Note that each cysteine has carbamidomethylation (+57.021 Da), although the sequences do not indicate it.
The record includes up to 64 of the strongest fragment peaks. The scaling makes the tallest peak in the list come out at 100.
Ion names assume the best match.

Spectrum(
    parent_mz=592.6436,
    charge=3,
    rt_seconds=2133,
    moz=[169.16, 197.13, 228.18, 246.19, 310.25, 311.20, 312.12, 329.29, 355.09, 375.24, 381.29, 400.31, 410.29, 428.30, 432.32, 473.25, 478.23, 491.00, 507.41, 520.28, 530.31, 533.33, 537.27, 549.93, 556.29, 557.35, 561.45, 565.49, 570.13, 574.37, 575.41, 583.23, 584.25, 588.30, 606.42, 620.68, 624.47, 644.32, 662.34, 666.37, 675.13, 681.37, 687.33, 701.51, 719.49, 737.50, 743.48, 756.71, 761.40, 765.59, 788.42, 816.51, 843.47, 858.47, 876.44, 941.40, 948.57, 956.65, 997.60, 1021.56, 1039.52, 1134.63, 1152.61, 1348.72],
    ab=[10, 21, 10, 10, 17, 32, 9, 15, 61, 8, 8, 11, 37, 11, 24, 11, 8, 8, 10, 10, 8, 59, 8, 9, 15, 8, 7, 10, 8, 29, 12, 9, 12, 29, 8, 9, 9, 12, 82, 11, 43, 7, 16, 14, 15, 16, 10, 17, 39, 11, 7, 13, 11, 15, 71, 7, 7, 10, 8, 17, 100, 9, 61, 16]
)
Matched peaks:
mz,ion
228.18,b3
246.19,y2
311.20,b4-18
329.29,b4
375.24,y3
381.29,y7^2+
400.31,a5
410.29,b5-18
428.30,b5
432.32,y4
507.41,b6-18
520.28,y9^2+
533.33,y5
606.42,b7-18
624.47,b7
644.32,y6-18
662.34,y6
675.13,y12^2+
701.51,b14^2+
719.49,b8-18
737.50,b8
743.48,y7-18
761.40,y7
858.47,y8-18
876.44,y8
997.60,b10-18
1039.52,y9
1134.63,y10-18
1152.61,y10
1348.72,y12
ID: GAVTVPVIYDVETGEAR
Est. probability: 0.99
Chemical formula: C78H126N20O27
Monoisotopic mass: 1774.9101 Da
Mass error: -0.7 ppm
Matched intensity: 63%
Order not shown by the fragments: G1-V3, P6-V7, A16-R17

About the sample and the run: Sample details: run type: fraction series; organism: Candidatus Nanohaloarchaeum antarcticus with Halorubrum lacusprofundi (enrichment co-culture); material: cells (whole cell protein extract); extract: SDS-PAGE gel slice, in-gel trypsin digest; fraction: gel slice 95-175 kDa. Digested with trypsin. The mass spectrometer was Orbitrap Fusion Lumos. Low-resolution MS/MS; allow 0.5 m/z on fragment masses.